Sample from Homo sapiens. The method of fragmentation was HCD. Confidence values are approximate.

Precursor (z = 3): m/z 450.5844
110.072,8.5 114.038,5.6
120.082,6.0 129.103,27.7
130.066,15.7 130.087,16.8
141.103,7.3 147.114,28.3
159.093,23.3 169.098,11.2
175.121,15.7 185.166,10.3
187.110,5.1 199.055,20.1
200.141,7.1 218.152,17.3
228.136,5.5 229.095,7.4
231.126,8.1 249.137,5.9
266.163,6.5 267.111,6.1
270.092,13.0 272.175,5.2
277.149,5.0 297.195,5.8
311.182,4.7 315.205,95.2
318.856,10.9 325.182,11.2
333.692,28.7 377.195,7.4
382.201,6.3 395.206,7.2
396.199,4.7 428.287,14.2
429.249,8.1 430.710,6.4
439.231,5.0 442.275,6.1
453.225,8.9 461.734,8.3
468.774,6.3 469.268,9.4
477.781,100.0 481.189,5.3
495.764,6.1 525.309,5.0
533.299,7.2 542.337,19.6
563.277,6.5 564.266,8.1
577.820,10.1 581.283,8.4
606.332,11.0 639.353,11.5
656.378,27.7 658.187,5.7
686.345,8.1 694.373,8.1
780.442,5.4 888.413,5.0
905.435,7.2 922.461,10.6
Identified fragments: y1 = 147.114; y2 = 218.152; y3 = 315.205; y4 = 428.287; y5 = 542.337; y6 = 656.378; b2 = 266.163; b3 = 395.206; b4 = 581.283; b5 = 694.373; b7 = 922.461; b7^2 = 461.734; y1-H2O = 129.103; y1-NH3 = 130.087; y2-H2O = 200.141; y3-H2O = 297.195; y5-NH3 = 525.309; y6-NH3 = 639.353; b2-NH3 = 249.137; b3-H2O = 377.195; b4-H2O = 563.277; b4-NH3 = 564.266; b6-NH3^2 = 396.199; b7-NH3 = 905.435; b7-NH3^2 = 453.225; int PA-CO = 141.103; int PA = 169.098; int LN = 228.136; int NN = 229.095; int HE = 267.111; int NNLP = 439.231; immonium H = 110.072; immonium W = 159.093
Candidates: {"KHEWLNNLPAK": "99%"}
Monoisotopic mass: 1348.7252 Da
Intensity explained: 55%
Backbone bonds with an ion: 9 of 10
Observed mass: 1348.731 Da
Residues whose order the peaks leave open: K1-H2